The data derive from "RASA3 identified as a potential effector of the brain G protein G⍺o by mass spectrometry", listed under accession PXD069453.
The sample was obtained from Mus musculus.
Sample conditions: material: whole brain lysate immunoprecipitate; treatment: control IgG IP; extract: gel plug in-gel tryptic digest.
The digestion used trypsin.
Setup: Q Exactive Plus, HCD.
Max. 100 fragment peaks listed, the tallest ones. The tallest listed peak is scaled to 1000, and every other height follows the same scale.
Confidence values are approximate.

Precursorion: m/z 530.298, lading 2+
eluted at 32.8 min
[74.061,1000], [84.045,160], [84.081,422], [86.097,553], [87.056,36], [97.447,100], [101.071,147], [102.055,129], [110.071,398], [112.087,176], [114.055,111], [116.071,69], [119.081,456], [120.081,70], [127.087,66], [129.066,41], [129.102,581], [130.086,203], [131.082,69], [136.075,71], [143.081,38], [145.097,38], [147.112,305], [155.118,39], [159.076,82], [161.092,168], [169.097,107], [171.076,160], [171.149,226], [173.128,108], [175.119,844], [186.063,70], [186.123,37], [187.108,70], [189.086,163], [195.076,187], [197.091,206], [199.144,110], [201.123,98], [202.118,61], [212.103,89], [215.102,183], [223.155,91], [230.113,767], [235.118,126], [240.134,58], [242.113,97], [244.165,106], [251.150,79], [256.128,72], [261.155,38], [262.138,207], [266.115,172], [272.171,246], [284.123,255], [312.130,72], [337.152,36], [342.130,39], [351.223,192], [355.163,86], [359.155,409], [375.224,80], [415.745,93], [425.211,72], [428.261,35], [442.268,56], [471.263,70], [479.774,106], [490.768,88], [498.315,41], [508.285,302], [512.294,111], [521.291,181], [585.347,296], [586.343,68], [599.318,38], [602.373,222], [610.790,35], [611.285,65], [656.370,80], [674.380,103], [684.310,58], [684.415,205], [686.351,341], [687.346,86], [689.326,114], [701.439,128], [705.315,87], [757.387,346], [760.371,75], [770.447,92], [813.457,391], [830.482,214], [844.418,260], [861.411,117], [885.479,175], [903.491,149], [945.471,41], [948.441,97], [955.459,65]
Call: TQEVSALRR (confidence 0.99)
Molecular formula: C43H78N16O15
Calculated monoisotopic mass: 1058.5833 Da
Intensity explained: 41%
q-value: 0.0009
Species: Mus musculus
Measured neutral mass: 1058.581 Da
Peak annotations:
74.061: a1
84.045: imm E-H2O
86.097: imm L/I
101.071: imm Q
102.055: imm E
112.087: imm R-NH3
175.119: y1
202.118: a2
212.103: b2-H2O
230.113: b2
342.130: b3-NH3
351.223: y6++
359.155: b3
415.745: y7++
428.261: internal SALR
471.263: y8-NH3++
479.774: y8++
498.315: y4-NH3
521.291: prec-H2O++
585.347: y5-NH3
602.373: y5
684.415: y6-NH3
701.439: y6
813.457: y7-NH3
830.482: y7
885.479: b8
Further peaks fit a co-eluting peptide: LSTASC(+57.02)PTPK [z=2] - y1 147.112, b2 201.123, y2 244.165, y4 442.268, y6 689.326, y8 861.411, y9 948.441